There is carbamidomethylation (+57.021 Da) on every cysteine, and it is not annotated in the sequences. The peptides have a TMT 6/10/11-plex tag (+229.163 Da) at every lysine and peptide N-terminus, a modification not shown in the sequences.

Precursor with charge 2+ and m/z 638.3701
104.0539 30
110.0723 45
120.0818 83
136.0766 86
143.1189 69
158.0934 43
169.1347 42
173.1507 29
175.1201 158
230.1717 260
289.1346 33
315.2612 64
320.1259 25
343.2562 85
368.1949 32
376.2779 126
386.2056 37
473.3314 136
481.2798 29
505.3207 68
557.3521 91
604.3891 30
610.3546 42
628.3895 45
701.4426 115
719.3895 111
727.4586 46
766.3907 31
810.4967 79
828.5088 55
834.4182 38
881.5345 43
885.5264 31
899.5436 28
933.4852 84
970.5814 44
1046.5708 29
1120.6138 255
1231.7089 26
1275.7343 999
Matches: {"IVDAVTAAMR": "99%"}
PTMs: only the fixed ones | Chemical formula: C52[13C]4H99N14[15N]O16S | Monoisotopic mass: 1274.7219 Da | Precursor error: +2.9 ppm | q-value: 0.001 | Taxon: Cupriavidus necator | Order taken from the database: none
Peak labels: p at 1275.73; cleaved tag at 230.17; y1 at 175.12; y7 at 719.39; b3 at 557.35; b1 at 343.26; y9 at 933.49; b6-H2O at 810.50; a1 at 315.26; b6 at 828.51; b5 at 727.46; b4 at 628.39; b8 at 970.58; y1-NH3 at 158.09; b7-H2O at 881.53; y8 at 834.42; y2-NH3 at 289.13; Imm-M at 104.05; b7 at 899.54

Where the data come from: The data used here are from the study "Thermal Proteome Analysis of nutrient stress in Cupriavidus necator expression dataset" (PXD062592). The sample material stems from Cupriavidus necator H16. The study examines how Cupriavidus necator H16 responds to nitrogen limitation, which induces PHA bioplastic production. Cells were grown 48 h in minimal gluconate medium with full or limited ammonium. They were compared by expression proteomics and by TMT-labelled thermal proteome profiling of intact cells across a heat gradient. Recorded for this sample: strain: H16; material: cells. Proteolysis: trypsin. Data acquired on Q Exactive. These are deconvoluted peaks, so an ion of higher charge, the precursor included, can appear at its 1+ m/z.